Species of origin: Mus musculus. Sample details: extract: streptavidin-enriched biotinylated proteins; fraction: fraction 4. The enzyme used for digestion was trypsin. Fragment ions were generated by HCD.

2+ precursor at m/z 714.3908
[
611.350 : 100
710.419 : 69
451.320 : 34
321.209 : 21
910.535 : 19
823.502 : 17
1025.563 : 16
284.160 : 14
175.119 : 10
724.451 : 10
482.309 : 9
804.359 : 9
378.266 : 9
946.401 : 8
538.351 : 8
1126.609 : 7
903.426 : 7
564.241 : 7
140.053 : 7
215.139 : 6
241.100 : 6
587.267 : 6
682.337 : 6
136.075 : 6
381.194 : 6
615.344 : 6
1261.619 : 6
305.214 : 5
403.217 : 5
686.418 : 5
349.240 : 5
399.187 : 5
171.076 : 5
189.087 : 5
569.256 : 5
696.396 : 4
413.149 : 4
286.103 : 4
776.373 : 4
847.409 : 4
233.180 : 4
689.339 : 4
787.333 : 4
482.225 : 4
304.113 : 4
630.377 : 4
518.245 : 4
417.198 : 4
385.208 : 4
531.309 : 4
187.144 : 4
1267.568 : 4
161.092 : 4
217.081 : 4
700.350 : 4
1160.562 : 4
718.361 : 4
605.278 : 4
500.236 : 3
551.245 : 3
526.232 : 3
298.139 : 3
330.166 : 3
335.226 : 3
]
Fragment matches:
ion	m/z
a2	161.092
b2-18	171.076
int TL-28	187.144
b2	189.087
int TL	215.139
int TD	217.081
b3-18	284.160
int TDS-18	286.103
int TDS	304.113
whole tag	305.214
int LTD	330.166
b4-18	385.208
b4	403.217
int LTDS	417.198
y1	451.320
b5-18	500.236
b5	518.245
b6-18	587.267
b6	605.278
y2	611.350
b7-18	700.350
y3	710.419
b7	718.361
y4	823.502
y5	910.535
y6	1025.563
y7	1126.609
Top hit: STLTDSLVC[Carbamidomethyl]K[TMTpro]
Reliability: almost certain
Next best: none
Mods: carbamidomethylation on C9 and a TMTpro tag on K10
Share of listed intensity explained: 62%
From protein: Elongation factor 2 (Eef2, P58252)
Residues: 33-42
Species: Mus musculus